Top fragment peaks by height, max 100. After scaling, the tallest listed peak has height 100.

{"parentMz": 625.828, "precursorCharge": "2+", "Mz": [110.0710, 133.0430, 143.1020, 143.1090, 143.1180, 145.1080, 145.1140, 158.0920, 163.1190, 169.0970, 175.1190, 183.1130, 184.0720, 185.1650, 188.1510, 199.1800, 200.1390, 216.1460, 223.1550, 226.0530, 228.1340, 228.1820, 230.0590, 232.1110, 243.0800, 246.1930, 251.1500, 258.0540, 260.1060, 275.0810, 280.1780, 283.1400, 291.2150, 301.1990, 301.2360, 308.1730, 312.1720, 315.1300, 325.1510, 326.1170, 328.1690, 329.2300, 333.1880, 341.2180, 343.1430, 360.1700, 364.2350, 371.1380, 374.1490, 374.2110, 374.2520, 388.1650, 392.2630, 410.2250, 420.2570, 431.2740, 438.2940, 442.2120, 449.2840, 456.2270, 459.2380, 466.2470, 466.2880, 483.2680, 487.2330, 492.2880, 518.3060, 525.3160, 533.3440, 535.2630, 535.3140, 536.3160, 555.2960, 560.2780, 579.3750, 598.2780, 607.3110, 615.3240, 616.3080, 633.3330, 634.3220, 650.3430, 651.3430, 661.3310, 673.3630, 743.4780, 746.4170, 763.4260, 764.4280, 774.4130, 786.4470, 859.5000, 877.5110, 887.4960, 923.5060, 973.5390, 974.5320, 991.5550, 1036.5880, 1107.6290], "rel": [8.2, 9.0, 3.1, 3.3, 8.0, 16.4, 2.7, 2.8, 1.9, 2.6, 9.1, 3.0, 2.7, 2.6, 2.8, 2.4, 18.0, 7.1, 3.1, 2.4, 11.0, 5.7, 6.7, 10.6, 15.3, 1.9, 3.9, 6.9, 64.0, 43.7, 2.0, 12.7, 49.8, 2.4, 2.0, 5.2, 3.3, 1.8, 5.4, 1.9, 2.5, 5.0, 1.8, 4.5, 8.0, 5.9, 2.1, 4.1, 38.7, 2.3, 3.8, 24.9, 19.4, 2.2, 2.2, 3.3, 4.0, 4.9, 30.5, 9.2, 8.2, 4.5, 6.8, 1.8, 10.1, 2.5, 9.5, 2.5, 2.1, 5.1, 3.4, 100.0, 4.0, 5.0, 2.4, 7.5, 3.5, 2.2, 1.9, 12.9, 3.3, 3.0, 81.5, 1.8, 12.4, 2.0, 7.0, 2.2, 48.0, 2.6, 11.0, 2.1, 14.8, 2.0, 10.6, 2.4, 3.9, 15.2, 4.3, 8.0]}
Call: VC(cam)NLIDSGTK(itraq4) (secure, 99%)
Modifications: carbamidomethylation on C2 and an iTRAQ 4-plex tag on K10
Formula: C49[13C]3H91N14[15N]O18S
Cleavages seen: 8 of 9
From protein: Methylmalonate-semialdehyde/malonate-semialdehyde dehydrogenase [acylating], mitochondrial (Aldh6a1, Q9EQ20)
Location: 367-376
Organism: Mus musculus
Order not shown by the fragments: V1-C2
Matched peaks: {"immonium C(cam)": 133.0430, "cleaved tag": 145.1080, "int(NL-CO)": 200.1390, "int(NL)": 228.1340, "a2": 232.1110, "b2": 260.1060, "int(C(cam)N)": 275.0810, "y1": 291.2150, "int(NLI)": 341.2180, "b3": 374.1490, "y2-H2O": 374.2520, "int(C(cam)NL)": 388.1650, "y2": 392.2630, "y3-H2O": 431.2740, "y3": 449.2840, "a4": 459.2380, "b4": 487.2330, "y4-H2O": 518.3060, "y4": 536.3160, "y5-H2O": 633.3330, "y5-NH3": 634.3220, "y5": 651.3430, "y6-H2O": 746.4170, "y6": 764.4280, "y7-H2O": 859.5000, "y7": 877.5110, "y8-H2O": 973.5390, "y8-NH3": 974.5320, "y8": 991.5550}

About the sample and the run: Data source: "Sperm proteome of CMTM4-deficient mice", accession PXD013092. Organism of origin: Mus musculus. Sample details: material: sperm; itraq mix: Cmtm4 knockout and wild type. Proteolysis was carried out with trypsin. Instrument: Q Exactive.